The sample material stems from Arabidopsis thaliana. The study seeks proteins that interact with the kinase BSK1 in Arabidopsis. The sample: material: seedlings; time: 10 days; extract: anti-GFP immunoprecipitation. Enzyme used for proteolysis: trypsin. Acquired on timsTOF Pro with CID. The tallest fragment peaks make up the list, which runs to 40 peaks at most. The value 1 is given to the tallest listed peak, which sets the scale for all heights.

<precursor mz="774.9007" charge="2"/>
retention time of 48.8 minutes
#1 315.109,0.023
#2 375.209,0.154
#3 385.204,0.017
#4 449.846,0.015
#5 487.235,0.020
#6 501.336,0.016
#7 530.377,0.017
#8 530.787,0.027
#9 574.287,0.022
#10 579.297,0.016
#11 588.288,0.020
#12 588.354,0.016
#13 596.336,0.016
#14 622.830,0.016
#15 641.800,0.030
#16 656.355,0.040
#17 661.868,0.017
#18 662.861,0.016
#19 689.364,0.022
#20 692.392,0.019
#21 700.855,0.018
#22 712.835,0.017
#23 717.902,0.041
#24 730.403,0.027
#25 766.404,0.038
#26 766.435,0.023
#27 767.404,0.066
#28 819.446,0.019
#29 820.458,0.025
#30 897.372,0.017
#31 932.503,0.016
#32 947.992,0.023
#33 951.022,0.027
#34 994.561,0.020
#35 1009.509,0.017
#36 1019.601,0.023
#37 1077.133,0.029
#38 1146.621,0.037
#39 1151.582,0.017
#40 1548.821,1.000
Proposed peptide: DLGVRFPFNQPMK - 90%
Elemental formula: C71H109N19O18S
Monoisotopic mass: 1547.7919 Da
Explained intensity: 13%
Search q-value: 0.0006
Annotation:
375.209	y(3)
385.204	b(4)
574.287	y(9)-NH3^2+
579.297	b(10)-NH3^2+
766.404	precursor-NH3^2+
932.503	b(8)